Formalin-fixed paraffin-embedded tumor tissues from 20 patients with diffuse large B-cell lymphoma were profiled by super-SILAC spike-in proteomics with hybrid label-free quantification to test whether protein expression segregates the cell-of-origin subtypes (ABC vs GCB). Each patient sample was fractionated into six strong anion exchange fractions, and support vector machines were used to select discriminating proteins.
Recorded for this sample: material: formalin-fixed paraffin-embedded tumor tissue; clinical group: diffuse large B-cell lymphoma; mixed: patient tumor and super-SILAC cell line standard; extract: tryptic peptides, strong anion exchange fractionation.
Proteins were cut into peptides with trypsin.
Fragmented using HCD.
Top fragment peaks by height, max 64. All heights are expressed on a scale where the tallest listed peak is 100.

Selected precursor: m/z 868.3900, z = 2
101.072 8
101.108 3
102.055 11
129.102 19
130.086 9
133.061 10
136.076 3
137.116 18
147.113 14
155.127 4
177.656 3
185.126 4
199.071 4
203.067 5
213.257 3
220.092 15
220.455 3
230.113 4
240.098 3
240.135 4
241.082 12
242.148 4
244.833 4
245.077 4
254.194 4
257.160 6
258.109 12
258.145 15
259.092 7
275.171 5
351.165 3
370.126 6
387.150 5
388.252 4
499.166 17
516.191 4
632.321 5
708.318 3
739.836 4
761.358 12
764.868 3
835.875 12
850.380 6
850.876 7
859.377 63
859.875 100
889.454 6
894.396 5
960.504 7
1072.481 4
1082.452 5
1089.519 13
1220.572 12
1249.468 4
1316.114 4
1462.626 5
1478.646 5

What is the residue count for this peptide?
14 amino acid residues.

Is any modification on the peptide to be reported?
Yes (deamidation on Q6).

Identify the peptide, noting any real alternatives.
QEEEMQ(deam)AKEDELQK
Confidence in the match: 0.99

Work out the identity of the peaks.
{"a1": 101.072, "immonium K": 101.108, "immonium E": 102.055, "y1-H2O": 129.102, "y1-NH3": 130.086, "y1": 147.113, "a2": 230.113, "b2-H2O": 240.098, "b2-NH3": 241.082, "int(LQ)": 242.148, "int(ED)": 245.077, "y2-H2O": 257.160, "b2": 258.109, "y2-NH3": 258.145, "int(EE)": 259.092, "y2": 275.171, "b3-NH3": 370.126, "b3": 387.150, "y3": 388.252, "b4-NH3": 499.166, "b4": 516.191, "y5": 632.321, "y12++": 739.836, "y6": 761.358, "precursor-H2O++": 859.377, "precursor-NH3++": 859.875, "y7": 889.454, "y8": 960.504, "y10": 1220.572, "y12": 1478.646}

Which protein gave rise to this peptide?
Myosin-11 (MYH11, P35749), residues 850 to 863.

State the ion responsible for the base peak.
It is precursor-NH3++ at m/z 859.875: the whole peptide after loss of ammonia.